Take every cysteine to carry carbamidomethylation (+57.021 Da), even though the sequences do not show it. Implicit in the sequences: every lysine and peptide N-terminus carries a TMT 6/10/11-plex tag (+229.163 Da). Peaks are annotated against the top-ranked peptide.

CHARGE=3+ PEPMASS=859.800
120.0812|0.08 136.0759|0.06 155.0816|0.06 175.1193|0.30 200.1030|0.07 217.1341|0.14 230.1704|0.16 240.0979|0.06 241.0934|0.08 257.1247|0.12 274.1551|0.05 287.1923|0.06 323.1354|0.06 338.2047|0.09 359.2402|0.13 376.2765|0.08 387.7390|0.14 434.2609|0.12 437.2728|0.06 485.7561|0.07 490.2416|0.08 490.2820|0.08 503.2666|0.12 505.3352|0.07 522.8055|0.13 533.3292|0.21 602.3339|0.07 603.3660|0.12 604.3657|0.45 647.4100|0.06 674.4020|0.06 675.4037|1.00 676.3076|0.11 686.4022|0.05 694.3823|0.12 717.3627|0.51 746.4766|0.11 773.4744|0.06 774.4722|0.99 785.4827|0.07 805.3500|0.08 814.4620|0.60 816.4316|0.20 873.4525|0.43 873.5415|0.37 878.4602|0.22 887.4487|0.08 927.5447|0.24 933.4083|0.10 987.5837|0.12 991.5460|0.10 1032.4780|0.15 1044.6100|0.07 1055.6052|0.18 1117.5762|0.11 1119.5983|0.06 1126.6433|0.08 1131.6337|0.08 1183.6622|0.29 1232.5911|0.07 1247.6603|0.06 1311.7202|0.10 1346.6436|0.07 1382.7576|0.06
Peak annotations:
m/z 175.1193: y1
m/z 359.2402: y3
m/z 490.2820: y4
m/z 603.3660: y5
m/z 878.4602: y8
m/z 991.5460: y9
m/z 1119.5983: y10
m/z 1247.6603: y12
m/z 287.1923: b1
m/z 434.2609: b2
m/z 533.3292: b3
m/z 604.3657: b4
m/z 675.4037: b5
m/z 774.4722: b6
m/z 873.5415: b7
m/z 987.5837: b8
m/z 1044.6100: b9
m/z 1131.6337: b10
m/z 686.4022: y6-CH4SO
m/z 814.4620: y8-CH4SO
m/z 927.5447: y9-CH4SO
m/z 1055.6052: y10-CH4SO
m/z 1126.6433: y11-CH4SO
m/z 1183.6622: y12-CH4SO
m/z 1311.7202: y13-CH4SO
m/z 1382.7576: y14-CH4SO
m/z 505.3352: a3
m/z 647.4100: a5
m/z 746.4766: a6
m/z 200.1030: int AQ
m/z 257.1247: int AQG
m/z 120.0812: F immonium
m/z 230.1704: tag ion
Best hit: GFVAAVVNGSAQGAQIGAM(ox)LMAIR
P(correct): 98%
PTMs: oxidation on M19
Formula: C109[13C]4H190N31[15N]O32S2
Share of listed intensity explained: 66%
Cleavages seen: 18 of 23
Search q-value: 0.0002
From protein: Thymidine phosphorylase (TYMP, P19971)
Residues: 56-79
Measured neutral mass: 2576.378 Da
Order not shown by the fragments: A11-Q12, G13-A14, G17-M19, A22-I23

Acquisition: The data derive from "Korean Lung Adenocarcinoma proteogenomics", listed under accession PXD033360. Taxonomy: Homo sapiens. Recorded for this sample: material: lung tissue; clinical group: never-smoker lung adenocarcinoma without EGFR or ALK alteration; extract: tryptic peptides, high-pH reversed-phase fraction, global proteome; fraction: 9. Digestion enzyme: trypsin. Note that the data were acquired on Q Exactive with HCD fragmentation.